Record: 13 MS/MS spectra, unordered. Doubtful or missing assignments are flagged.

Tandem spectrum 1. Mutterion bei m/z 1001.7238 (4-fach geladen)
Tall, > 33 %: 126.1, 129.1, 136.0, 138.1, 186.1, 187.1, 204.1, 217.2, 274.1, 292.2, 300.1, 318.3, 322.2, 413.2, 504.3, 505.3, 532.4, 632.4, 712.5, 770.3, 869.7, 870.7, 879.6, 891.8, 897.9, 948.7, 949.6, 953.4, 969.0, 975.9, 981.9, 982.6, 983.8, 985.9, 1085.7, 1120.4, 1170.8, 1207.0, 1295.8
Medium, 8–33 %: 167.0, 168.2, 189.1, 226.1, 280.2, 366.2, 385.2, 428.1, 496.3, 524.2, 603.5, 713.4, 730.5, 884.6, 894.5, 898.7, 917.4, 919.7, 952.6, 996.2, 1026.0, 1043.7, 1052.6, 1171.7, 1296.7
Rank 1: unassigned

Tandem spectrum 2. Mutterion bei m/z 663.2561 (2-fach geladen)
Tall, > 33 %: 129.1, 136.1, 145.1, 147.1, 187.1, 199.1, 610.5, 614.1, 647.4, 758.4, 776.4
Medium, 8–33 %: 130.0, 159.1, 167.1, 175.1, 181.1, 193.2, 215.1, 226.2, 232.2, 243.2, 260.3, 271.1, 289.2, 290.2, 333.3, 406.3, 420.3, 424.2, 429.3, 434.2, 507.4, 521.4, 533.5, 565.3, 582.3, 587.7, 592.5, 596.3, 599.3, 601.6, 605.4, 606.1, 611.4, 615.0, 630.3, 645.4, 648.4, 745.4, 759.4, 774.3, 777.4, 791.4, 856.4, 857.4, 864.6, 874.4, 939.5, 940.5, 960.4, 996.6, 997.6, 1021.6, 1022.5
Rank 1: SGSGYEGS(ph)TSWK, 75%; SGSGYEGST(ph)SWK, 20%
Too few site-determining ions to place the modification firmly.
Peak annotations for the first candidate: y1-H2O+ 129.1 | imm(Y) 136.1 | b2+ 145.1 | y1+ 147.1 | imm(W) 159.1 | b3+ 232.2 | b4-H2O+ 271.1 | b4+ 289.2 | y2+ 333.3 | y3+ 420.3 | a5+ 424.2 | b5-H2O+ 434.2 | y4+ 521.4 | prec-H3PO4++ 614.1 | y6-H3PO4+ 647.4 | y6-H3PO4+ 13C 648.4 | y6+ 745.4 | y7-H3PO4+ 776.4 | y7-H3PO4+ 13C 777.4 | y7-H2O+ 856.4 | y7-H2O+ 13C 857.4 | y7+ 874.4 | y8-H3PO4+ 939.5 | y8-H3PO4+ 13C 940.5 | y9-H3PO4+ 996.6 | y9-H3PO4+ 13C 997.6

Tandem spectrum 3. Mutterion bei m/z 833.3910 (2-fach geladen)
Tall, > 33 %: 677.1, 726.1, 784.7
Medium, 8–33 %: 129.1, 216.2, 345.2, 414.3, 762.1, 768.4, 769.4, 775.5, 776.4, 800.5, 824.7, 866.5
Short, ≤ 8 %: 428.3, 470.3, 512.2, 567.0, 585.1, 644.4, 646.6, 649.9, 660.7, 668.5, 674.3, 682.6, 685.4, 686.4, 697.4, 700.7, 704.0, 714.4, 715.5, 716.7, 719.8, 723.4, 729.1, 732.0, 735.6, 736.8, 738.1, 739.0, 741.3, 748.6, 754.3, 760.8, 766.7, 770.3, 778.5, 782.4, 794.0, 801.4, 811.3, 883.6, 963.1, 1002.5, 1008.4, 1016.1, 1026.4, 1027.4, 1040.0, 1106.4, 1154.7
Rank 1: SKPDEKDPEKS(ph)PTK, 98%
Theoretical neutral mass: 1664.7658 Da
Cleavages seen: 8 of 13
Peak annotations: y1-H2O+ 129.1 | b2+ 216.2 | y3+ 345.2 | y4-H3PO4+ 414.3 | b4+ 428.3 | y4+ 512.2 | y12-H3PO4++ or y11++ 677.1 | b6+ 685.4 | y12++ 726.1 | y7-H3PO4+ 768.4 | y6+ 769.4 | y6+ 13C 770.3 | b7-H2O+ 782.4 | prec-H3PO4++ 784.7 | b7+ 800.5 | b7+ 13C 801.4 | prec-H2O++ 824.7 | y7+ 866.5 | y8-H3PO4+ 883.6 | b9-H2O+ 1008.4 | b9+ 1026.4 | b10+ 1154.7

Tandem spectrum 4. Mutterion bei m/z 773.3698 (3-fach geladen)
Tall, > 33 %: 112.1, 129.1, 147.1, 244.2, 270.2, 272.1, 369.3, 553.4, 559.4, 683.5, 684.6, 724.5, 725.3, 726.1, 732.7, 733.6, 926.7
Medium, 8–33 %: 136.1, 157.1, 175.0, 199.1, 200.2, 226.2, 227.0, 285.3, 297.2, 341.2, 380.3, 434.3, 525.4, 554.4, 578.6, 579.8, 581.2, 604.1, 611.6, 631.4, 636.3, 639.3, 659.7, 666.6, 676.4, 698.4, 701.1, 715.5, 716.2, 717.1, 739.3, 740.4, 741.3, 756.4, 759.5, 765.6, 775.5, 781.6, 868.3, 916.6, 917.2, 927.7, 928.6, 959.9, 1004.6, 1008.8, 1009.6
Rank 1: SSQPSPTAVPASDS(ph)PPTKQEVK, 75%; SSQPSPTAVPAS(ph)DSPPTKQEVK, 15%; SSQPSPTAVPASDSPPT(ph)KQEVK, 10%
Too few site-determining ions to place the modification firmly.
Peak annotations for the first candidate: y1-H2O+ 129.1 | y1+ or a2+ 147.1 | b2-H2O+ 157.1 | b2+ 175.0 | y17+++ 611.6 | y5+ 631.4 | y20+++ or y6-NH3+ 715.5 | y13++ or y6+ 732.7 | b8+ 756.4 | y16++ 868.3 | y17++ 916.6 | y8+ 926.7 | y19-H3PO4++ or y18++ 959.9 | y19++ 1008.8

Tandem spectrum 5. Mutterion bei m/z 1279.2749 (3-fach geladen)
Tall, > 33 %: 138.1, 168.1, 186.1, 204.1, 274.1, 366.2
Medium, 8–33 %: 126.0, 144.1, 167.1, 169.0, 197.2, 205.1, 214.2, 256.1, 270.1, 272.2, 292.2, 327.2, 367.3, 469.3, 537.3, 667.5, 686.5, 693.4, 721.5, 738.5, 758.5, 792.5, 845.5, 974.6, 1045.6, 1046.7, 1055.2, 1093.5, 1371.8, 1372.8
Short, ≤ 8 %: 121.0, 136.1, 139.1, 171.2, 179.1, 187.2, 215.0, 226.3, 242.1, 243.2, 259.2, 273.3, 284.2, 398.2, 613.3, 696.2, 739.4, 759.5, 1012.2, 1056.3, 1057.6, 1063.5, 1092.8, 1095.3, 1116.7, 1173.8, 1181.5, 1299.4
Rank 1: unassigned

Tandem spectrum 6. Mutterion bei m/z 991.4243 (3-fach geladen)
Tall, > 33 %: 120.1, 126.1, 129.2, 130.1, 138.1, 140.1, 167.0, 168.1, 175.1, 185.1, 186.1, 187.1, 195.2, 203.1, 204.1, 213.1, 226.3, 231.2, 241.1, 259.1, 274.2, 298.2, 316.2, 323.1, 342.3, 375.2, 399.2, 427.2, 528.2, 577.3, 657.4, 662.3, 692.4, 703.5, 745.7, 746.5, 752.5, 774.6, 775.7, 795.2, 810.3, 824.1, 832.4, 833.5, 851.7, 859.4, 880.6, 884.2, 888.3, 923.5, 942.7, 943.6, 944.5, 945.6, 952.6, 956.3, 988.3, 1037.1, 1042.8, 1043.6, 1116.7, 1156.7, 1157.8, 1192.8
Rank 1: ETEGEEQAQLLHVSS(ph)PNLAS(ph)DSDLSR, 80%; ETEGEEQAQLLHVS(ph)SPNLAS(ph)DSDLSR, 10%
Too few site-determining ions to place the modification firmly.
Peak annotations for the first candidate: y1+ 175.1 | a2+ 203.1 | b2+ 231.2 | y3+ 375.2 | y5+ 577.3 | y6+ 692.4 | y8-H3PO4+ 832.4 | y8-H3PO4+ 13C 833.5 | y7+ 859.4 | y9+ 1043.6 | y11-H3PO4+ 1156.7 | y11-H3PO4+ 13C 1157.8

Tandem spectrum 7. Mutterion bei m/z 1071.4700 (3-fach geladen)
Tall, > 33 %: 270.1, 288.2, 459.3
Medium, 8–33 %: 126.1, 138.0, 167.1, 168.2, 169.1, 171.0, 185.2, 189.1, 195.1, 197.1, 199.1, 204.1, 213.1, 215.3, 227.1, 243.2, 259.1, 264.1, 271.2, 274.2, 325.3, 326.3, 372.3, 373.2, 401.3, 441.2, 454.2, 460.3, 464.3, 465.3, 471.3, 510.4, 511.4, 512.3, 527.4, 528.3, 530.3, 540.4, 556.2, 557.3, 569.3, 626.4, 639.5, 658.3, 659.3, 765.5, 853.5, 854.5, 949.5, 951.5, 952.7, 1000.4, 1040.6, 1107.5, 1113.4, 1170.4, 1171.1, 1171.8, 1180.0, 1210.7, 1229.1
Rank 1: no peptide assigned

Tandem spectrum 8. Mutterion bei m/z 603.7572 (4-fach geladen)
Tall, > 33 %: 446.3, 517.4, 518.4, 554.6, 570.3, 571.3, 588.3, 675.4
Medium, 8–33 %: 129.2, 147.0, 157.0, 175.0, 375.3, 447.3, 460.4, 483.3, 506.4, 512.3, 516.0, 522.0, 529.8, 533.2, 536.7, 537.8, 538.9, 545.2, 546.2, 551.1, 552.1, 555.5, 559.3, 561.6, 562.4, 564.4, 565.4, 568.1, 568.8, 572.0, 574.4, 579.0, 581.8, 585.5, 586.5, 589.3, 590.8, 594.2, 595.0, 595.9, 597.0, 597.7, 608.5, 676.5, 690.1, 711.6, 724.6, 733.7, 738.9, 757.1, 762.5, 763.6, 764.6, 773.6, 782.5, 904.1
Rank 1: HS(ph)DSGSDSKHDATASSSSAAATVR, 65%; HSDS(ph)GSDSKHDATASSSSAAATVR, 10%; HSDSGS(ph)DSKHDATASSSSAAATVR, 10%; HSDSGSDS(ph)KHDATASSSSAAATVR, 5%
Too few site-determining ions to place the modification firmly.
Peak annotations for the first candidate: y1+ 175.0 | y3+ 375.3 | y4+ 446.3 | y4+ 13C 447.3 | y5+ 517.4 | y5+ 13C 518.4 | y12++ 554.6 | y6+ 588.3 | y6+ 13C 589.3 | y7+ 675.4 | y7+ 13C 676.5 | b14-H3PO4++ 690.1 | b14++ 738.9 | y8+ 762.5 | y8+ 13C 763.6 | b15++ 782.5

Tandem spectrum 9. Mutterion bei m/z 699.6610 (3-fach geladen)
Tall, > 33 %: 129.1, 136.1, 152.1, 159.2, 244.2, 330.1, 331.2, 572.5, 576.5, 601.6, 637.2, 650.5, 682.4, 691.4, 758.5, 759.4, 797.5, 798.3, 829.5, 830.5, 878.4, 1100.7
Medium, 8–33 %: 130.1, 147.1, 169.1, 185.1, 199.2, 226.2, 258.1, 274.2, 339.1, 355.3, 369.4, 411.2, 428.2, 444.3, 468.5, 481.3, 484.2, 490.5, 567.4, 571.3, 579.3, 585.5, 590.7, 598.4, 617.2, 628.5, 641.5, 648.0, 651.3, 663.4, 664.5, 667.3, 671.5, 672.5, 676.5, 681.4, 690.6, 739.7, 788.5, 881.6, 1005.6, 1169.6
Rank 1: RSS(ph)PETGTTGDVAWQISPK, 80%; RS(ph)SPETGTTGDVAWQISPK, 10%
Too few site-determining ions to place the modification firmly.
Peak annotations for the first candidate: a1+ or y1-H2O+ 129.1 | y1+ 147.1 | imm(W) 159.2 | b2-H2O+ or y2-H2O+ 226.2 | b2+ or y2+ 244.2 | y3+ 331.2 | b3+ 411.2 | y4+ 444.3 | y5+ 572.5 | b11++ 585.5 | y11++ 601.6 | b5+ 637.2 | prec-H3PO4+++ 667.3 | y13-H2O++ 671.5 | y6+ 758.5 | y6+ 13C 759.4 | y7+ 829.5 | y7+ 13C 830.5 | y10+ 1100.7 | b11+ 1169.6

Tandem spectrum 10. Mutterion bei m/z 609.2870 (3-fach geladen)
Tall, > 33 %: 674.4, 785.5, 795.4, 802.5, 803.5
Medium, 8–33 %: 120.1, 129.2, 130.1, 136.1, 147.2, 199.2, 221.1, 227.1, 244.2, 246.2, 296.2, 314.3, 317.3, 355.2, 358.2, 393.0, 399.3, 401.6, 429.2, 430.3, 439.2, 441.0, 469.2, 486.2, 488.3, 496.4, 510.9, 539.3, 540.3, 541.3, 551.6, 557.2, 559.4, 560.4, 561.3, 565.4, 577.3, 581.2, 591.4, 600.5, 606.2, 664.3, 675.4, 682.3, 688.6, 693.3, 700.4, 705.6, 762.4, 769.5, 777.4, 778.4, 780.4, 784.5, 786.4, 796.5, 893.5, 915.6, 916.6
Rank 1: ETS(ph)PESSLIQDEIAVK, 70%; ET(ph)SPESSLIQDEIAVK, 15%; ETSPES(ph)SLIQDEIAVK, 10%
Too few site-determining ions to place the modification firmly.
Peak annotations for the first candidate: y1-H2O+ 129.2 | y1+ 147.2 | y2+ 246.2 | y3+ 317.3 | y4+ 430.3 | y5+ 559.4 | b5-H2O+ 606.2 | y6+ 674.4 | y6+ 13C 675.4 | b6-H2O+ 693.3 | b7-H3PO4+ 700.4 | y7-H2O+ 784.5 | y7-NH3+ 785.5 | y7-NH3+ 13C 786.4 | y7+ 802.5 | y7+ 13C 803.5 | y8+ 915.6 | y8+ 13C 916.6

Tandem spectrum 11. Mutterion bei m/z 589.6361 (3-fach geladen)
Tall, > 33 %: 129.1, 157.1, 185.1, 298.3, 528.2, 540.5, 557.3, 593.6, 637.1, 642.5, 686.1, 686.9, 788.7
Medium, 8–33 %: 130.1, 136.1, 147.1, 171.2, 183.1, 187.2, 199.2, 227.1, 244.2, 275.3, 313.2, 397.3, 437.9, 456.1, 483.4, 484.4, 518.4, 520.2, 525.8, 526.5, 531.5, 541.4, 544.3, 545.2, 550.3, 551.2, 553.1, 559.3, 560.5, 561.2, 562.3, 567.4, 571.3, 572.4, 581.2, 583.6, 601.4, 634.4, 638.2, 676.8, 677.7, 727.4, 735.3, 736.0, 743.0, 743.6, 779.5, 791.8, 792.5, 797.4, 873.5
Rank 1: SPLVSPSKS(ph)LEEGTKK, 65%; SPLVSPSKSLEEGT(ph)KK, 25%; SPLVSPS(ph)KSLEEGTKK, 5%
Too few site-determining ions to place the modification firmly.
Peak annotations for the first candidate: y1-H2O+ 129.1 | y1+ 147.1 | a2+ 157.1 | b2+ 185.1 | y2+ 275.3 | b3+ 298.3 | b4+ 397.3 | y9++ 550.3 | prec-H3PO4+++ 557.3 | y5+ 562.3 | y11-H3PO4++ or y10++ 593.6 | y12-H3PO4++ 637.1 | y11++ 642.5 | y12++ 686.1 | y13++ 735.3 | y14-H3PO4++ 743.0 | y8-H3PO4+ 873.5

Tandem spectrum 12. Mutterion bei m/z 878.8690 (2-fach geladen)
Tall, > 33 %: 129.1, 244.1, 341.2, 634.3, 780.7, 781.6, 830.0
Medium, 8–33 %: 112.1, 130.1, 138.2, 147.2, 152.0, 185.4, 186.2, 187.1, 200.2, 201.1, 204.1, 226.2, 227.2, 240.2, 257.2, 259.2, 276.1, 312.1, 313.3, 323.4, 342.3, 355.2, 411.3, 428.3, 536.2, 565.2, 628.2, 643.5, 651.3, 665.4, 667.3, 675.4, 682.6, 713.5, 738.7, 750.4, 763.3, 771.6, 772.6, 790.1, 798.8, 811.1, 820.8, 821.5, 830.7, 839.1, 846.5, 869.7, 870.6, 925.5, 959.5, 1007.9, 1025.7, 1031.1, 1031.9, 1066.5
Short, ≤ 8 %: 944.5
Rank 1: SRS(ph)PGS(ph)PVGEGTGSPPK, 80%; S(ph)RSPGS(ph)PVGEGTGSPPK, 15%
Too few site-determining ions to place the modification firmly.
Peak annotations for the first candidate: y1-H2O+ 129.1 | y1+ 147.2 | b2-H2O+ or y2-H2O+ 226.2 | y2+ or b2+ 244.1 | b3-H3PO4+ 313.3 | y3-H2O+ 323.4 | y3+ 341.2 | b3+ 411.3 | y4+ 428.3 | b5+ 565.2 | b6-H3PO4+ 634.3 | y7+ 643.5 | y8+ 772.6 | prec-H3PO4++ 830.0 | y11+ 1025.7

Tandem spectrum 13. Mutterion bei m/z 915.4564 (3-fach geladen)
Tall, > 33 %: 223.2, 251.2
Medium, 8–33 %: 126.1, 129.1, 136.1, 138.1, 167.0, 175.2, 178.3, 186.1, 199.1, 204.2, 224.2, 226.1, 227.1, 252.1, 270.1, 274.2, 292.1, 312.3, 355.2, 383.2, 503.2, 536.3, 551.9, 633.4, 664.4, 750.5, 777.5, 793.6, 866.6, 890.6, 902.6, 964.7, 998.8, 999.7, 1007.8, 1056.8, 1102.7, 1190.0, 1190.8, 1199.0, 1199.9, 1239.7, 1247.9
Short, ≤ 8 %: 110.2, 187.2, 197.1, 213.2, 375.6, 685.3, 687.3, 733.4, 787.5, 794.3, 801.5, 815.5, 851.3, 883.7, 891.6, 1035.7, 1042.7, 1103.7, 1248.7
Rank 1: HIPTALPVSGTLSS(ph)SNPDLLQSHHR, 25%; HIPTALPVSGTLSSS(ph)NPDLLQSHHR, 20%; HIPTALPVS(ph)GTLSSSNPDLLQSHHR, 20%; HIPTALPVSGTLS(ph)SSNPDLLQSHHR, 15%; none of these, 20%
Too few site-determining ions to place the modification firmly.
Peak annotations for the first candidate: b2++ 126.1 | y1+ 175.2 | a2+ 223.2 | b2+ 251.2 | y2+ 312.3 | y4+ 536.3 | y9++ or y14-H2O+++ 551.9 | b6+ 633.4 | y5+ 664.4 | y6+ 777.5 | a8+ 801.5 | y7+ 890.6 | y7+ 13C 891.6 | y19-H3PO4++ or y18++ 1007.8 | y19++ 1056.8 | y9+ 1102.7 | y9+ 13C 1103.7 | y22++ or y23-H3PO4++ 1199.0 | y23++ 1247.9

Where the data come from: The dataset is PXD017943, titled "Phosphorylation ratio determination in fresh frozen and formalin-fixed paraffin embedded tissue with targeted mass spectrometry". The sample was prepared from Homo sapiens. These spectra were measured on Orbitrap Fusion Lumos. MS2 resolution: low (0.5 m/z tolerance).